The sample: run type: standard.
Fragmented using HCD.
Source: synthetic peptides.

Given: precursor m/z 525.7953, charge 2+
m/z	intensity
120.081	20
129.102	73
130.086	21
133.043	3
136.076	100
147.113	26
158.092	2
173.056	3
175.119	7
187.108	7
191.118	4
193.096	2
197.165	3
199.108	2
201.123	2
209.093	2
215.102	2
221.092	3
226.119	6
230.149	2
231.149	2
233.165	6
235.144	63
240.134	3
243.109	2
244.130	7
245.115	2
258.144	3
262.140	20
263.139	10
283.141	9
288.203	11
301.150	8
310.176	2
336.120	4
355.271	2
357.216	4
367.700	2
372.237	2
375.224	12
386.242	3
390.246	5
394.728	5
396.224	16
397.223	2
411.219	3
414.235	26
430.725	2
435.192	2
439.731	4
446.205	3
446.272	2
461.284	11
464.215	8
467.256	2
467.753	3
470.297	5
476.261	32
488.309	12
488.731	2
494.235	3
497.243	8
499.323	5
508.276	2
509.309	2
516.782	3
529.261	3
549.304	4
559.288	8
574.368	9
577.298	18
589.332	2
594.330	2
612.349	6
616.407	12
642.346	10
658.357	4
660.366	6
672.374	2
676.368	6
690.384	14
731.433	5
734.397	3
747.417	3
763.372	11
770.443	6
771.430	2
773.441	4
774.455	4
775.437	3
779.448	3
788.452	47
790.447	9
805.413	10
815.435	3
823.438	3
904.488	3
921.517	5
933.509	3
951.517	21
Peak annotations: {"Y immonium": 136.076, "y1-H2O": 129.102, "a2": 235.144, "y7": 788.452, "y8 2+": 476.261, "y1": 147.113, "internal GDKL": 414.235, "y8": 951.517, "y1-NH3": 130.086, "y2": 262.140, "y4": 488.309, "y5": 616.407, "y3": 375.224, "b2": 263.139, "internal YGDK": 464.215, "internal GDK": 301.150, "y2-H2O": 244.130, "b6": 676.368, "y7-H2O": 770.443, "y7 2+": 394.728, "y6": 731.433, "y4-H2O": 470.297, "internal YGD": 336.120, "y3-H2O": 357.216, "b6-H2O": 658.357, "y8-NH3 2+": 467.753, "internal YG": 221.092, "y8-H2O": 933.509, "internal GD": 173.056, "y2-NH3": 245.115, "y8-H2O 2+": 467.256, "b4": 435.192, "internal KLI": 355.271, "internal YG-CO": 193.096}
Call: VYGDKLIDK (99%)
Modified residues: none
Bond coverage: 8 of 8
Order not fixed by the main ion series: none